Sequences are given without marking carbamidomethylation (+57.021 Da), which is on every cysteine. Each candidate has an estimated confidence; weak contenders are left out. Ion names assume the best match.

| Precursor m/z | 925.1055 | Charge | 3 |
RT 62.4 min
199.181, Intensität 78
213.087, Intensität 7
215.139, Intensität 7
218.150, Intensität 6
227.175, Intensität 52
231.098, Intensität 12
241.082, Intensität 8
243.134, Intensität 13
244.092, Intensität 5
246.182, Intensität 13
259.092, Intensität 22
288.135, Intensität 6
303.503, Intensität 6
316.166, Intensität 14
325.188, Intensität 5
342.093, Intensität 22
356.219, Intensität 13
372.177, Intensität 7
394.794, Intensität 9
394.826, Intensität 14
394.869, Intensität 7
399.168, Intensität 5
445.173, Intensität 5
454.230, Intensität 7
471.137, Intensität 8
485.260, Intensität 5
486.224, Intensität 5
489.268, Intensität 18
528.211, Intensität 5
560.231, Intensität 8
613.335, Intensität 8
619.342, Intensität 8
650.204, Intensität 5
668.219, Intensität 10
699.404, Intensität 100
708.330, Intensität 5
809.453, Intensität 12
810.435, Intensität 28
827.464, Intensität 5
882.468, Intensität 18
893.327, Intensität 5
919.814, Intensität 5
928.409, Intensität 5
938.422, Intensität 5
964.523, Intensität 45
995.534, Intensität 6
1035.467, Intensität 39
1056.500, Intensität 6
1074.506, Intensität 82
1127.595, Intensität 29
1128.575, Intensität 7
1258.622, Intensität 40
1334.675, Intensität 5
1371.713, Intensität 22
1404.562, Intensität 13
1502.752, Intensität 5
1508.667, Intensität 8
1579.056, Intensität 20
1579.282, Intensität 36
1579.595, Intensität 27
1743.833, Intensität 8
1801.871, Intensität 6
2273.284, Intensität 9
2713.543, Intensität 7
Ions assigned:
246.182: y2 +VK
489.268: y4 +NE
699.404: y6 +PI
827.464: y7 +Q
964.523: y8 +H
1127.595: y9 +Y
1258.622: y10 +M
1371.713: y11 +L
1743.833: y14 +DEQ
227.175: b2 +LL
356.219: b3 +E
485.260: b4 +E
809.453: y7-H2O
810.435: y7-NH3
199.181: a2
213.087: TE-H2O internal
215.139: LE-CO internal
231.098: TE internal
241.082: EE-H2O internal
243.134: LE internal
244.092: NE internal
259.092: EE internal
288.135: WT internal
325.188: PIN internal
372.177: LEE internal
445.173: EEW internal
454.230: PINE internal
486.224: DEQL internal
560.231: MYHQ internal
Suggested sequence: LLEEWTEEDEQLMYHQPINEVK
Reliability: 99%
Modifications: none | Molecular formula: C123H185N29O42S | Calculated monoisotopic mass: 2772.2953 Da | Precursor mass error: -0.2 ppm | Explained intensity: 57% | Observed mass: 2772.295 Da | Residues the ladder does not order: W5-E8, D9-Q11, P17-I18, N19-E20, V21-K22

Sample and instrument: Sample species: Schistosoma mansoni. Conditions of this sample: material: esophageal fragment; time: adult, 45 days after mouse infection. Digestion was done with trypsin.